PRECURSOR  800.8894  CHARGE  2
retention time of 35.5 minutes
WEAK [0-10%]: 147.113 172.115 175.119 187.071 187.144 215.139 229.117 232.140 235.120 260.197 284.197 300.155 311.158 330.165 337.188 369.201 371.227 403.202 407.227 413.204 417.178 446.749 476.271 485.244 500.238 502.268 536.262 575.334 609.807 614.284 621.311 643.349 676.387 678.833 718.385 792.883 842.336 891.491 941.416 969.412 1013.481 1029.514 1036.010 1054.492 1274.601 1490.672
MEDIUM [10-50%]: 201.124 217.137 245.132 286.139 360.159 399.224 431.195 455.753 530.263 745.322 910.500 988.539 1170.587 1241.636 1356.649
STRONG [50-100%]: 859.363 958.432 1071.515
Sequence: MLDAVLVNMNMHGR, 0.99
Modifications: none | Elemental formula: C66H113N21O19S3 | Monoisotopic mass: 1599.7684 Da | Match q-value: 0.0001 | Measured neutral mass: 1599.764 Da | Stretches of unproven order: M1-L2
Fragment annotation:
175.119,y_1
187.071,int. DA
201.124,int. LD-CO
217.137,a_2
229.117,int. LD
232.140,y_2
245.132,b_2
284.197,int. AVL
286.139,int. DAV
300.155,int. LDA
360.159,b_3
369.201,y_3
399.224,int. LDAV
403.202,a_4
431.195,b_4
500.238,y_4
502.268,a_5
530.263,b_5
536.262,y_9²⁺
614.284,y_5
621.311,y_11²⁺
643.349,b_6
678.833,y_12²⁺
745.322,y_6
842.336,y_7-NH3
859.363,y_7
941.416,y_8-NH3
958.432,y_8
1054.492,y_9-NH3
1071.515,y_9
1170.587,y_10
1356.649,y_12

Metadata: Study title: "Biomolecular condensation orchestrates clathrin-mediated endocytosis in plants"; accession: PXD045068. Species of origin: Arabidopsis thaliana. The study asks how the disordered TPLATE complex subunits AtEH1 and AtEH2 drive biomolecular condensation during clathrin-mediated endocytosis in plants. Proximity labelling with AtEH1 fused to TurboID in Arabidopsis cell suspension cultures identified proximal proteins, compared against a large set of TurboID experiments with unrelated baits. Conditions of this sample: strain: PSB-D; material: cell suspension culture. The enzyme used for digestion was trypsin. MS instrument: Q Exactive.